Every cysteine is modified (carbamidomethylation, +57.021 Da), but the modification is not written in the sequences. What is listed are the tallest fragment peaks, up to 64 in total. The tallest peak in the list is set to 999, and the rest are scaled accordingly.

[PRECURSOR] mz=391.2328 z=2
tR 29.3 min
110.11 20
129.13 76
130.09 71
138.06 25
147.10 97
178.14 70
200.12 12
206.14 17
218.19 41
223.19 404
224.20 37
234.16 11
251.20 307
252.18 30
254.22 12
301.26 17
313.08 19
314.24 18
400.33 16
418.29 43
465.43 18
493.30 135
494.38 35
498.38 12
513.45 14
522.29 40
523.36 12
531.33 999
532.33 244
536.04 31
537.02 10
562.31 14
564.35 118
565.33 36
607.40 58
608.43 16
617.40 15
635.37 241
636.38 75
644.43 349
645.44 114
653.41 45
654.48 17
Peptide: HILEAAK (0.99)
Precursor mass error: +2.1 ppm | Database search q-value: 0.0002 | Order taken from the database: none
Annotated peaks:
* 129.13 = y1-H2O
* 147.10 = y1
* 218.19 = y2
* 223.19 = a2
* 251.20 = b2
* 418.29 = y4
* 493.30 = b4
* 494.38 = b4 iso1
* 531.33 = y5
* 532.33 = y5 iso1
* 564.35 = b5
* 565.33 = b5 iso1
* 607.40 = a6
* 635.37 = b6
* 636.38 = b6 iso1
* 644.43 = y6
* 645.44 = y6 iso1

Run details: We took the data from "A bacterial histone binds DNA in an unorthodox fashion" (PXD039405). Conditions of this sample: organism: Bdellovibrio bacteriovorus; material: cells; extract: sucrose gradient top fraction (soluble cytosolic proteins); method: LTQ Orbitrap Velos, CID, 120 min stepped gradient. Digestion: trypsin. For these spectra the fragmentation method was CID. Fragment m/z values are accurate only to about 0.5.